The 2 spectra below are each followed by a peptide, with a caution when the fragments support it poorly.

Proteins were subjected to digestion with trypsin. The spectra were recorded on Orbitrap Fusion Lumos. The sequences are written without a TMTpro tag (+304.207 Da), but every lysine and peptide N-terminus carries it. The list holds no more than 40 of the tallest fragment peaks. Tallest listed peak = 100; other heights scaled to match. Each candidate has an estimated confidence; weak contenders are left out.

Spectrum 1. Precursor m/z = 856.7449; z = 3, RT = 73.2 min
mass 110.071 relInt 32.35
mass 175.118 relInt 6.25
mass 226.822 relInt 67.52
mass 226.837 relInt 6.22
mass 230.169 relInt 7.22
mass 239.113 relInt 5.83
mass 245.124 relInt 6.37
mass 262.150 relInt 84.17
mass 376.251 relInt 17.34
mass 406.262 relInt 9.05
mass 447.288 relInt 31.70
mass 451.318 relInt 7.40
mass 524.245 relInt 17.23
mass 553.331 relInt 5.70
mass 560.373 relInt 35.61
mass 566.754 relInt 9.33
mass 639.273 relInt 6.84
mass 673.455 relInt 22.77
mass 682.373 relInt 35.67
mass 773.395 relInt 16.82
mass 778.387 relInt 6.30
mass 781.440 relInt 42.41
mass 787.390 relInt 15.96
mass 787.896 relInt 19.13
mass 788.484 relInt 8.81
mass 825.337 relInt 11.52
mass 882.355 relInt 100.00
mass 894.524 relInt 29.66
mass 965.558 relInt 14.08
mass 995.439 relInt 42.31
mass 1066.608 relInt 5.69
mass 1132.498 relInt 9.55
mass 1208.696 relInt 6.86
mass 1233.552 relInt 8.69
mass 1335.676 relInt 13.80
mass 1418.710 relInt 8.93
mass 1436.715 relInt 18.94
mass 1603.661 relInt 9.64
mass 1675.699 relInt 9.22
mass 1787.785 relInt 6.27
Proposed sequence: TFEVLATN[Ammonia-loss]GDTHLGGEDFDSR - 70%
What each peak is: immonium H at 110.071, y_1 at 175.118, int. TH at 239.113, y_2-NH3 at 245.124, y_2 at 262.150, b_1 at 406.262, y_4 at 524.245, b_2 at 553.331, y_10++ at 566.754, y_5 at 639.273, b_3 at 682.373, b_12-H2O++ at 778.387, b_4 at 781.440, b_12++ at 787.390, b_12++ 13C at 787.896, y_7 at 825.337, y_8 at 882.355, b_5 at 894.524, b_6 at 965.558, y_9 at 995.439, b_7 at 1066.608, y_10 at 1132.498, y_11 at 1233.552, b_10 at 1335.676, b_11-H2O at 1418.710, b_11 at 1436.715, y_15 at 1603.661, y_17 at 1787.785

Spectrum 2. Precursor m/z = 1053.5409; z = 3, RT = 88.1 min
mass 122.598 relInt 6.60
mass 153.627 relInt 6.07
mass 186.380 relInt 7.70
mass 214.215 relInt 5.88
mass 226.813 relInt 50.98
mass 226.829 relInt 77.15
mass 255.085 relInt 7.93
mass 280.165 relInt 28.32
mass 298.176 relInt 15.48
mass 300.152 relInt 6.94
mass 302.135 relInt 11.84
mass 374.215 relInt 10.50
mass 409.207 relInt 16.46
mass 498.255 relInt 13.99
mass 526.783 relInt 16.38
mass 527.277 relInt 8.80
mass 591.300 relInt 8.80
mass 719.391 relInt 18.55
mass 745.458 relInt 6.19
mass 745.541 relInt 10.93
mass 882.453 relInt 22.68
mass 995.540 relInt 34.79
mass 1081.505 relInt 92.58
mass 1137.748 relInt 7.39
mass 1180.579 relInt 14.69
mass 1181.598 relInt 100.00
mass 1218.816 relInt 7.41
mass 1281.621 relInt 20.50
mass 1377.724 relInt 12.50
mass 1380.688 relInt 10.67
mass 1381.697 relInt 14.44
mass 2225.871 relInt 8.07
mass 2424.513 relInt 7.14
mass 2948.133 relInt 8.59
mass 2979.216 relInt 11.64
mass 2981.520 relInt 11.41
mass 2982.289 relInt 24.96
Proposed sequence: VAEDYLGEPVTEAVVTVPAYFNDAQR as its M+1 isotope - 90%
Theoretical neutral mass: 3156.5940 Da
Protein's organism: Bdellovibrio bacteriovorus
What each peak is: int. PVT-H2O at 280.165, int. PVT at 298.176, int. TEA at 302.135, y_3 at 374.215, int. PVTEA at 498.255, b_4 at 719.391, b_5 at 882.453, b_6 at 995.540, y_9 at 1081.505, y_10 at 1180.579, b_8 at 1181.598, y_11 at 1281.621, b_10 at 1377.724, y_12 at 1380.688, y_12 13C at 1381.697